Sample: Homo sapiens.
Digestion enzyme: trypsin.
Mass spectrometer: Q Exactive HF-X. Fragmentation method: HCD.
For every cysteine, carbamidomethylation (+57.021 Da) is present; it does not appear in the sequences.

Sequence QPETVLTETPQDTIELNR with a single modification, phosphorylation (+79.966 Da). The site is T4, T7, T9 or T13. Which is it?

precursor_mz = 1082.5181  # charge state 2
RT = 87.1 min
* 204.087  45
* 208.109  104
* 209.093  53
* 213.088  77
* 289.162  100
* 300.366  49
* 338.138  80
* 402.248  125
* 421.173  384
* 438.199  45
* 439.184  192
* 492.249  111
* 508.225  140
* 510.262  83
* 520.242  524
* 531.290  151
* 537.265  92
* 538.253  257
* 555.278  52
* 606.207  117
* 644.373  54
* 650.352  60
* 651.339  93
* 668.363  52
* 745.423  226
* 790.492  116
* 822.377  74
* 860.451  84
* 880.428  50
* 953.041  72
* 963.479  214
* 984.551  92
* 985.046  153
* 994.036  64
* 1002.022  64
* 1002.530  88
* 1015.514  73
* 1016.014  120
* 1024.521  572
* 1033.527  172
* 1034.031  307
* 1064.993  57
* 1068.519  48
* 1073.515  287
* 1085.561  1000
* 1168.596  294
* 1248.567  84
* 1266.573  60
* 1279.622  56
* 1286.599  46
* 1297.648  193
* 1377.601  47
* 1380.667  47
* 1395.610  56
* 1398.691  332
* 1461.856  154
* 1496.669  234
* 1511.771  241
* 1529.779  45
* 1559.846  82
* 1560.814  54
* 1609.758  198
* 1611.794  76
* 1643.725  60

The site turns out to be T9: QPETVLTET(ph)PQDTIELNR. The ions y10+ at 1266.573 and y11+ at 1395.610 fit T9 and not T7. T9, not T13, is consistent with y6+ at 745.423, y7+ at 860.451 and y9+ at 1085.561. The signal assigned to y10+ at 1266.573, y12+ at 1496.669 and y13+ at 1609.758 is compatible with T9 and not with T4.

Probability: 0.99
Fragment annotation: 208.109 = b2-H2O+, 209.093 = b2-NH3+, 289.162 = y2+, 338.138 = b3-NH3+, 402.248 = y3+, 438.199 = b4-H2O+, 439.184 = b4-NH3+, 531.290 = y4+, 537.265 = b5-H2O+, 538.253 = b5-NH3+, 555.278 = b5+, 644.373 = y5+, 650.352 = b6-H2O+, 651.339 = b6-NH3+, 668.363 = b6+, 745.423 = y6+, 860.451 = y7+, 1033.527 = p-H3PO4++, 1034.031 = p-H3PO4++ isotope, 1073.515 = p-H2O++, 1085.561 = y9+, 1168.596 = y10-H3PO4+, 1248.567 = y10-H2O+, 1266.573 = y10+, 1297.648 = y11-H3PO4+, 1377.601 = y11-H2O+, 1395.610 = y11+, 1398.691 = y12-H3PO4+, 1496.669 = y12+, 1511.771 = y13-H3PO4+, 1609.758 = y13+